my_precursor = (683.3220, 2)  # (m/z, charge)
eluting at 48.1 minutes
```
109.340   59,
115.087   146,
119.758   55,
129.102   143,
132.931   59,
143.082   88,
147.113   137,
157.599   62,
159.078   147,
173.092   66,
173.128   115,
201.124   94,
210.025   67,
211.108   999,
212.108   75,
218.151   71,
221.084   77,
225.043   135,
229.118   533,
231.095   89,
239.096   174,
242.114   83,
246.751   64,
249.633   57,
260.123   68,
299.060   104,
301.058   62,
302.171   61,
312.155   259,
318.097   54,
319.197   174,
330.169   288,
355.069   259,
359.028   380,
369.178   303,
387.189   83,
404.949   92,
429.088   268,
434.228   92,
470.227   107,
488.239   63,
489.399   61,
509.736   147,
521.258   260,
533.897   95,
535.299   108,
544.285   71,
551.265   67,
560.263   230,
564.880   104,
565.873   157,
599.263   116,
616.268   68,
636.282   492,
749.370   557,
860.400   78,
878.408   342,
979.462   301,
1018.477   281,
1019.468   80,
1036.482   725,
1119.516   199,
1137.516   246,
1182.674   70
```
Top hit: [Acetyl]-SVTGTEIDSDTAK (99%)
Molecular formula: C55H92N14O26
Calculated mass: 1364.6307 Da
Precursor mass error: -0.9 ppm
Share of listed intensity explained: 70%
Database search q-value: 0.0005
Species: Saccharomyces cerevisiae
Labelled peaks: {"y1-H2O": 129.102, "y1": 147.113, "internal-TG": 159.078, "internal-TA": 173.092, "a2": 201.124, "b2-H2O": 211.108, "y2": 218.151, "b2": 229.118, "internal-TGT-H2O": 242.114, "internal-TGT": 260.123, "a3": 302.171, "b3-H2O": 312.155, "y3": 319.197, "b3": 330.169, "b4-H2O": 369.178, "b4": 387.189, "y4": 434.228, "b5-H2O": 470.227, "b5": 488.239, "y10-H2O++": 509.736, "y5": 521.258, "y11-H2O++": 560.263, "b6-H2O": 599.263, "y6": 636.282, "y7": 749.370, "y8-H2O": 860.400, "y8": 878.408, "y9": 979.462, "y10-H2O": 1018.477, "y10-NH3": 1019.468, "y10": 1036.482, "y11-H2O": 1119.516, "y11": 1137.516}

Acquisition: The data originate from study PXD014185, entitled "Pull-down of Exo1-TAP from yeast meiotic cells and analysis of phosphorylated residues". Sample species: Saccharomyces cerevisiae. Experimental condition: strain: VBD2070; material: meiotic cells; genotype: ndt80 deletion, Exo1-TAP, inducible CDC5; treatment: CDC5 induction; time: 8 h 15 min in meiosis (1 h 15 min after CDC5 induction); medium: sporulation medium; extract: Exo1-TAP pull-down, excised gel band. Protein cleavage by trypsin. The spectra come from Q Exactive HF-X, and fragmentation was by HCD.